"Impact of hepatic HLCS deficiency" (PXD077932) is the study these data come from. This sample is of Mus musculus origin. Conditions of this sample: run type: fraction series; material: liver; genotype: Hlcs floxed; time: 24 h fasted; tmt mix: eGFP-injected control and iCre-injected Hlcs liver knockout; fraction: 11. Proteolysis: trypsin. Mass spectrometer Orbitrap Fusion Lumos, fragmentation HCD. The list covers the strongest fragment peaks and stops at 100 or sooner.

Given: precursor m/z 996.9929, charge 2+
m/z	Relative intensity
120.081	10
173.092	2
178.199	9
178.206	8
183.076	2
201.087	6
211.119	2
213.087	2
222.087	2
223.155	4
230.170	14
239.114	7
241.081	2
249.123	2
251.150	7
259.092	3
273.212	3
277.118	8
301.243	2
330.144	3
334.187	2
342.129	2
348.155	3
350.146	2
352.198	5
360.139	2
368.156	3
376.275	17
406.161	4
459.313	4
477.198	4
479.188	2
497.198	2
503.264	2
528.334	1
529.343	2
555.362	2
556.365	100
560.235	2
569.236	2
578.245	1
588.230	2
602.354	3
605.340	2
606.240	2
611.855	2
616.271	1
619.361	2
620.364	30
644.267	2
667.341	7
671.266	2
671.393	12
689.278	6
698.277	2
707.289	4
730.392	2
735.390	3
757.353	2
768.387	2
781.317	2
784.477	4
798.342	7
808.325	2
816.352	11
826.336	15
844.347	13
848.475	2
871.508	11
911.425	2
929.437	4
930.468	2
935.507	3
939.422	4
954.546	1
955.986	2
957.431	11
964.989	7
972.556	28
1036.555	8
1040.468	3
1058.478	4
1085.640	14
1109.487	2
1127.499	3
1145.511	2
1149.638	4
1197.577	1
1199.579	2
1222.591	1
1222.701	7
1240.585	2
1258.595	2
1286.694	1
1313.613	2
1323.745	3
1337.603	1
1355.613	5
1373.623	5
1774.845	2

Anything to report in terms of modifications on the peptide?
The answer is yes: oxidation on M14 and a TMT 6/10/11-plex tag on K15.

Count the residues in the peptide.
15 amino acid residues.

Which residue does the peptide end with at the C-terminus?
K = lysine.

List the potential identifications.
EAFEETHLTSLDPM(ox)K(tmt) (95%)

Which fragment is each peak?
120.081 → imm F
173.092 → a2
183.076 → b2-H2O
201.087 → b2
230.170 → tag ion
330.144 → b3-H2O
334.187 → internal THL-H2O
342.129 → internal EET-H2O
348.155 → b3
350.146 → internal ETH-H2O
352.198 → internal THL
360.139 → internal EET
368.156 → internal ETH
376.275 → y1
406.161 → internal FEE
459.313 → y2-CH4SO
477.198 → b4
497.198 → internal EETH
556.365 → y3-CH4SO
578.245 → a5
588.230 → b5-H2O
602.354 → y3-H2O
606.240 → b5
620.364 → y3
671.393 → y4-CH4SO
689.278 → b6-H2O
707.289 → b6
735.390 → y4
784.477 → y5-CH4SO
816.352 → a7
826.336 → b7-H2O
844.347 → b7
848.475 → y5
871.508 → y6-CH4SO
929.437 → a8
935.507 → y6
939.422 → b8-H2O
957.431 → b8
964.989 → precursor-CH4SO²⁺
972.556 → y7-CH4SO
1036.555 → y7
1040.468 → b9-H2O
1058.478 → b9
1085.640 → y8-CH4SO
1127.499 → b10-H2O
1145.511 → b10
1149.638 → y8
1222.701 → y9-CH4SO
1240.585 → b11-H2O
1258.595 → b11
1286.694 → y9
1323.745 → y10-CH4SO
1355.613 → b12-H2O
1373.623 → b12

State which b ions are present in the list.
b2, b3, b4, b5, b6, b7, b8, b9, b10, b11 and b12.

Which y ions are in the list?
y1, y3, y4, y5, y6, y7, y8 and y9.

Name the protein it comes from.
Pyridoxine-5'-phosphate oxidase (Pnpo, Q91XF0), residues 46 to 60.

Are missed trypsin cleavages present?
The peptide contains none.